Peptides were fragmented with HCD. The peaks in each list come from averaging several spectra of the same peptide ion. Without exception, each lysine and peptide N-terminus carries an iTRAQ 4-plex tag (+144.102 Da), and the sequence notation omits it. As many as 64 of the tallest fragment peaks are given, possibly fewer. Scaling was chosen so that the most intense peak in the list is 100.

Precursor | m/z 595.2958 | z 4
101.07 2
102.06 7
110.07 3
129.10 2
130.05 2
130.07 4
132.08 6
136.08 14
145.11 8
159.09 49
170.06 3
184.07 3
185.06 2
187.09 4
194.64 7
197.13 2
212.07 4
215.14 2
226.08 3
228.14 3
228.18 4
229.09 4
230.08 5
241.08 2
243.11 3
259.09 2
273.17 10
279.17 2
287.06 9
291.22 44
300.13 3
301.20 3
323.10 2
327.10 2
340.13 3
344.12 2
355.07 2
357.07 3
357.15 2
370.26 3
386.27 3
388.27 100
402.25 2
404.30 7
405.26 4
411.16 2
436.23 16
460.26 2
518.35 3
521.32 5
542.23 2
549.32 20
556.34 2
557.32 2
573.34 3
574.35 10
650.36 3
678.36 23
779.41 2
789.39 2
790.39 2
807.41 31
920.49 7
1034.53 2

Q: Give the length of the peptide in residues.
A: The peptide is 17 residues long.

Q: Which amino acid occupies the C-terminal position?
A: K (lysine).

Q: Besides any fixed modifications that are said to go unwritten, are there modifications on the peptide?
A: Negative.

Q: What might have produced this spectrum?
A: QYLEELNDNNQNNAWPK
ID confidence: very strong

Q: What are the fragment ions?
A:
mz,ion
291.22,y1
388.27,y2
194.64,y2^2
574.35,y3
273.17,b1
436.23,b2
549.32,b3
678.36,b4
807.41,b5
920.49,b6
1034.53,b7
370.26,y2-H2O
556.34,y3-H2O
557.32,y3-NH3
279.17,y3-NH3^2
789.39,b5-H2O
521.32,a3
650.36,a4
779.41,a5
228.14,internal LN
229.09,internal NN
230.08,internal ND
241.08,internal EE-H2O
243.11,internal NQ
259.09,internal EE
300.13,internal NNA
344.12,internal NDN
357.15,internal NNQ
101.07,imm Q
102.06,imm E
136.08,imm Y
159.09,imm W
145.11,cleaved tag
790.39,b5-H2O M+1

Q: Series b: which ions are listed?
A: b1, b2, b3, b4, b5, b6 and b7.

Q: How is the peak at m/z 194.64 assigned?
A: m/z 194.64 represents y2^2, namely the last 2 residues (PK), charge 2+.

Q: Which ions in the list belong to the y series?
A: y1, y2 and y3.